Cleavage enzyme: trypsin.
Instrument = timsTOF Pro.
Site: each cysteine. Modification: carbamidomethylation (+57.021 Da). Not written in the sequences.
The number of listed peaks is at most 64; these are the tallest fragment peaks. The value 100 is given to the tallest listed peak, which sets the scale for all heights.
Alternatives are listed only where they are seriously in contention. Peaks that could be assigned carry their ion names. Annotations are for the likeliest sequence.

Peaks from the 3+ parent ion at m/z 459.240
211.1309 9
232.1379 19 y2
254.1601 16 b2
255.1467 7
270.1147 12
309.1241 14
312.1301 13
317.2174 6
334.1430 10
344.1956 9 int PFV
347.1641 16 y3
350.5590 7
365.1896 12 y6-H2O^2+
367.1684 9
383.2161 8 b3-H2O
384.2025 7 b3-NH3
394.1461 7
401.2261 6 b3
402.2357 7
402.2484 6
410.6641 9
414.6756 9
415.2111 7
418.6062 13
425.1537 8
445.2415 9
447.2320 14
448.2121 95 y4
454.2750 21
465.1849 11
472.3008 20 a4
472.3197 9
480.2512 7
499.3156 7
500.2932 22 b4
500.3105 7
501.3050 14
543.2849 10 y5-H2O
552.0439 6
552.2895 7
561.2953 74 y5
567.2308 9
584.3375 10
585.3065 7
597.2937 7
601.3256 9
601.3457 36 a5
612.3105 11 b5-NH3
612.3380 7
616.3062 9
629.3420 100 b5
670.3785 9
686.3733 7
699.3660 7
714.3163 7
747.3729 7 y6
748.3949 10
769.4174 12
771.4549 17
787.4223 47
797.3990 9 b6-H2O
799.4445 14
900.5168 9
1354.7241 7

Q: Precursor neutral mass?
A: 1374.698 Da, obtained as 3 × (m/z − 1.00728).

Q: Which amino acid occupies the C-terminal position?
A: It is arginine (R).

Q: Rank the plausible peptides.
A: RPFVEWLTDGR
Match confidence: secure